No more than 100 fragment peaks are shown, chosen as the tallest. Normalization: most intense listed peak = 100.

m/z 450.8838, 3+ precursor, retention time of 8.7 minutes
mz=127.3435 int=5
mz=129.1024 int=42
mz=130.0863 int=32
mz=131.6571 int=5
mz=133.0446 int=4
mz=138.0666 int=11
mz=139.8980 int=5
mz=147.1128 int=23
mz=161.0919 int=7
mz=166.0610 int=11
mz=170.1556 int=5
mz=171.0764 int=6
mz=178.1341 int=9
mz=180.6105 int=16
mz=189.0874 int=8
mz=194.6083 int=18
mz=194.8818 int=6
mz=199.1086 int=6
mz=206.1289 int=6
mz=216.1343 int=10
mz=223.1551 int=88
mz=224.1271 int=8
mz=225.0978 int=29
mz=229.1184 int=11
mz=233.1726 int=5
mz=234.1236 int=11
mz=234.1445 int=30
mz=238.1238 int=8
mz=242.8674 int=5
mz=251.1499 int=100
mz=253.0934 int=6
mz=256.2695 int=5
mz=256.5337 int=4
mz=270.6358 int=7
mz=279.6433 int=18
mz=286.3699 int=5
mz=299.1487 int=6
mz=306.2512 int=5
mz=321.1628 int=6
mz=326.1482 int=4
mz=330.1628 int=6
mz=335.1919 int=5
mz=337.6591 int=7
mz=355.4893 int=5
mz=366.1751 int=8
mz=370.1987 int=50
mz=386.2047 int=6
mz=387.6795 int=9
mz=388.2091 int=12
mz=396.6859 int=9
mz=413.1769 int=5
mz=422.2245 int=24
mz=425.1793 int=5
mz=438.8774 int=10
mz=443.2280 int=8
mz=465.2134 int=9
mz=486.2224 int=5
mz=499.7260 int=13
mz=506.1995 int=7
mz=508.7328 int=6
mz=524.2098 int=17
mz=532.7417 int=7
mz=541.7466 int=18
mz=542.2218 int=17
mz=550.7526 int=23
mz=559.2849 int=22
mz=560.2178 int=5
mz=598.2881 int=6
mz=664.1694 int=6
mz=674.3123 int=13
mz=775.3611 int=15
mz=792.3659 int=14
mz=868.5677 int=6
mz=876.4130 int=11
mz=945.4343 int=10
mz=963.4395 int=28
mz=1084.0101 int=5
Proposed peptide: HLHSTTDHSTSK (99%)
Share of listed intensity explained: 73%
Cleavages seen: 10 of 11
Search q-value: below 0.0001
Organism: Trichoplusia ni
Residues the ladder does not order: H1-L2
Peak identities: y1-H2O at 129.1024, y1-NH3 at 130.0863, y1 at 147.1128, int(ST-CO) at 161.0919, int(ST-H2O) at 171.0764, int(ST) at 189.0874, b3^2 at 194.6083, y2-H2O at 216.1343, a2 at 223.1551, int(HS) at 225.0978, b4-H2O^2 at 229.1184, y2 at 234.1445, b4^2 at 238.1238, b2 at 251.1499, int(DH) at 253.0934, b5-H2O^2 at 279.6433, int(HST) at 326.1482, b6-H2O^2 at 330.1628, y3 at 335.1919, y6^2 at 337.6591, b3-H2O at 370.1987, b7-H2O^2 at 387.6795, b3 at 388.2091, b7^2 at 396.6859, int(HSTS) at 413.1769, y4 at 422.2245, b8^2 at 465.2134, b9-H2O^2 at 499.7260, b9^2 at 508.7328, y10-H2O^2 at 541.7466, y10^2 at 550.7526, y5 at 559.2849, y11-H2O^2 at 598.2881, y6 at 674.3123, y7 at 775.3611, b7 at 792.3659, y8 at 876.4130, y9-H2O at 945.4343, y9 at 963.4395

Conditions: The sample was taken from Trichoplusia ni. Recorded for this sample: strain: High Five cells; material: purified recombinant human UBR4/KCMF1/CALM1 complex with copurified insect proteins; extract: HisTrap affinity and size-exclusion purification. Proteins were digested with trypsin. Peptides were fragmented with HCD and the spectra were recorded on Orbitrap Exploris 480.